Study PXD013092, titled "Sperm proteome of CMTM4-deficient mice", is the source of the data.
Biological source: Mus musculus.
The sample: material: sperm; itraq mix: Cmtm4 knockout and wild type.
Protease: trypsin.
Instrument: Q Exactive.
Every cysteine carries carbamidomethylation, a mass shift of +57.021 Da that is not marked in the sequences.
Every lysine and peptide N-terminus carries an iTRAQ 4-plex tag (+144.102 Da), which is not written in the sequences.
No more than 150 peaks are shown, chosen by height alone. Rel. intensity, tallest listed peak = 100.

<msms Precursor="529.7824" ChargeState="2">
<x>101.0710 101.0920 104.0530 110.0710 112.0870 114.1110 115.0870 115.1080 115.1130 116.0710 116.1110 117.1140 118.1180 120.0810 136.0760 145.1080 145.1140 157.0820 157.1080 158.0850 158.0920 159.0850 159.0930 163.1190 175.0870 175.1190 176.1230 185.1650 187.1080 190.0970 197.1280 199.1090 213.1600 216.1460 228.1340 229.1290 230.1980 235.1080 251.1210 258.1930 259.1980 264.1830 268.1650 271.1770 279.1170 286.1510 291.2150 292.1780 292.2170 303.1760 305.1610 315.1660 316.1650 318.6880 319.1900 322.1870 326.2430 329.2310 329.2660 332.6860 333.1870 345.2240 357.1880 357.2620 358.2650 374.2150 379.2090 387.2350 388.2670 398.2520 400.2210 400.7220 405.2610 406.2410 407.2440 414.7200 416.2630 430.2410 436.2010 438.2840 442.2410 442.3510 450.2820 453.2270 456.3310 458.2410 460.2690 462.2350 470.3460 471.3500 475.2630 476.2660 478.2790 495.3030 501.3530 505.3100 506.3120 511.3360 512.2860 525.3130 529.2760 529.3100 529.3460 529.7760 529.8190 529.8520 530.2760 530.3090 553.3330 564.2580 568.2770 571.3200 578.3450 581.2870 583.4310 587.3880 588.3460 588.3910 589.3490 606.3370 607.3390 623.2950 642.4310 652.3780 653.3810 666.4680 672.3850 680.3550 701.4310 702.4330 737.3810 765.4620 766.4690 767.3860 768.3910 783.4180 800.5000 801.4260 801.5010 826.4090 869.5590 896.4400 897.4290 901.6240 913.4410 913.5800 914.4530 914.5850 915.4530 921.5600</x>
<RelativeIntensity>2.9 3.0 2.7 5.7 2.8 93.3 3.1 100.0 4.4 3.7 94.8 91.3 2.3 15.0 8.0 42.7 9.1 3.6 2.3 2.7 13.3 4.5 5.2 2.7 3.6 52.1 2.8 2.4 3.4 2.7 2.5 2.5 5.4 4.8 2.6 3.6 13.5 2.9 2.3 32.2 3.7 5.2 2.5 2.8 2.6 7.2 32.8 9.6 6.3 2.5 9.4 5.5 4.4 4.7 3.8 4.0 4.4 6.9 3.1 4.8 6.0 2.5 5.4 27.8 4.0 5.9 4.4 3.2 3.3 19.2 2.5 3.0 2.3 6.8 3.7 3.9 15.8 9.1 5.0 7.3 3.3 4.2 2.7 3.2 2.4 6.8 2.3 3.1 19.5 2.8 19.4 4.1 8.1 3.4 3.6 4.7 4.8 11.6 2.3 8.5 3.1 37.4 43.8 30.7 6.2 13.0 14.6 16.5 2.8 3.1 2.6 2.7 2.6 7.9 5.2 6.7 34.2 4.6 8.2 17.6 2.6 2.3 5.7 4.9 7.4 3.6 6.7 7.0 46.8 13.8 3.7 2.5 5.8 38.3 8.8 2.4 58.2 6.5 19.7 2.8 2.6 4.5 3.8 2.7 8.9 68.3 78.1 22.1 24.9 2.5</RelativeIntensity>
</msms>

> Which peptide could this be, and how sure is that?
FSVQMFR, probability 0.99

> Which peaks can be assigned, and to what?
m/z 101.0710: imm. Q
m/z 104.0530: imm. M
m/z 112.0870: imm. R-NH3
m/z 114.1110: reporter
m/z 115.1080: reporter
m/z 115.1130: reporter
m/z 116.1110: reporter
m/z 117.1140: reporter
m/z 118.1180: reporter M+1
m/z 120.0810: imm. F
m/z 145.1080: whole tag
m/z 157.1080: y(1)-H2O
m/z 158.0920: y(1)-NH3
m/z 175.1190: y(1)
m/z 176.1230: y(1) M+1
m/z 264.1830: a(1)
m/z 292.1780: b(1)
m/z 305.1610: y(2)-NH3
m/z 315.1660: int. SVQ
m/z 322.1870: y(2)
m/z 379.2090: b(2)
m/z 436.2010: y(3)-NH3
m/z 450.2820: a(3)
m/z 453.2270: y(3)
m/z 460.2690: b(3)-H2O
m/z 478.2790: b(3)
m/z 564.2580: y(4)-NH3
m/z 578.3450: a(4)
m/z 581.2870: y(4)
m/z 606.3370: b(4)
m/z 607.3390: b(4) M+1
m/z 680.3550: y(5)
m/z 737.3810: b(5)
m/z 767.3860: y(6)
m/z 768.3910: y(6) M+1

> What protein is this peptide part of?
Uromodulin (Umod, Q91X17), residues 549 to 555.

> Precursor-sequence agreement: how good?
The calculated m/z is 529.7823, so the error is +0.2 ppm.